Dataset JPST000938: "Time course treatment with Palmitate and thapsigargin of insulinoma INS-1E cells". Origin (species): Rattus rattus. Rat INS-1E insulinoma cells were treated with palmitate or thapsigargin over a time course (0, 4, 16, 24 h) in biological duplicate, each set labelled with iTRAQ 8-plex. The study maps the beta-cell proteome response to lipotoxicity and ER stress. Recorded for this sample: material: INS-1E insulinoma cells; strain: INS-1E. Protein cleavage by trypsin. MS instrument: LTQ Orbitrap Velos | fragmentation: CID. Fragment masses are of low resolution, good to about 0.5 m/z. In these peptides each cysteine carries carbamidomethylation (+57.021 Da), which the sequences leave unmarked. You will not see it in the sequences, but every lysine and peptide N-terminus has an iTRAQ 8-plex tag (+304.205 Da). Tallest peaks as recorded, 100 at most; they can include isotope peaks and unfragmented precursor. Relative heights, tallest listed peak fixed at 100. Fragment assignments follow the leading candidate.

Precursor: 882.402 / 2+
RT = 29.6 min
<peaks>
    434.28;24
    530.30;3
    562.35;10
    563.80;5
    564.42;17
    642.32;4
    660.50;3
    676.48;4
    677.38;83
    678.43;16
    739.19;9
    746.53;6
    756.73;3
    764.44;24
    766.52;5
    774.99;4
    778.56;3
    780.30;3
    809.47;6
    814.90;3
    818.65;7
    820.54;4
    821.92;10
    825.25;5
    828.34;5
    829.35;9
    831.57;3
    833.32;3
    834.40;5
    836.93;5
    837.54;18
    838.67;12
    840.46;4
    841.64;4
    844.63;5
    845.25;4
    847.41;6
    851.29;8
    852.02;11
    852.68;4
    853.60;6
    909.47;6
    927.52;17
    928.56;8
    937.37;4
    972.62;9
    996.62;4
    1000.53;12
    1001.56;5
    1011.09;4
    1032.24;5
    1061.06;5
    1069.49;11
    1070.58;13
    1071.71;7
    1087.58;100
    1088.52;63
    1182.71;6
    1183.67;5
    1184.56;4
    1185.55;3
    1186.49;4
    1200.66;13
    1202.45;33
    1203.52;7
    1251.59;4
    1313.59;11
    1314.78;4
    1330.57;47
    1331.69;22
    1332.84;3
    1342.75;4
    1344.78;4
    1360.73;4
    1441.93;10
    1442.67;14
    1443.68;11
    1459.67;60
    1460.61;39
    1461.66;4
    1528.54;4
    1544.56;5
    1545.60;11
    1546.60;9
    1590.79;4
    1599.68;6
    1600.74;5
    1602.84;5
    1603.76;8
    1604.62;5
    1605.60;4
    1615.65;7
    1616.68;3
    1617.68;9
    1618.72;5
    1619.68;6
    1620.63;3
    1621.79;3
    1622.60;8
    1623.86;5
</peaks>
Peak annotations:
564.42	y4
764.44	y6 +SL
927.52	y7 +Y
1087.58	y8 +C
1202.45	y9 +D
1330.57	y10 +Q
434.28	b1 +E
562.35	b2 +Q
837.54	b4 +DC
1000.53	b5 +Y
1200.66	b7 +SL
1360.73	b8 +C
746.53	y6-H2O
909.47	y7-H2O
1313.59	y10-NH3
820.54	b4-NH3
1182.71	b7-H2O
809.47	a4
677.38	y5 or b3
1069.49	b6-H2O or y8-H2O
1070.58	b6-NH3 or y8-NH3
838.67	b4 M+1
928.56	y7 M+1
1001.56	b5 M+1
1088.52	y8 M+1
1203.52	y9 M+1
1314.78	y10-NH3 M+1
1331.69	y10 M+1
Top hit: EQDCYSLCQTR
Estimated probability: 99%
Chemical formula: C64[13C]7H114N21[15N]O26S2
Matched intensity: 54%
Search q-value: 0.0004
Source protein: Nesprin-2 (Syne2, A0A8I5ZNW6)
Position in protein: 5726-5736
Neutral mass: 1762.789 Da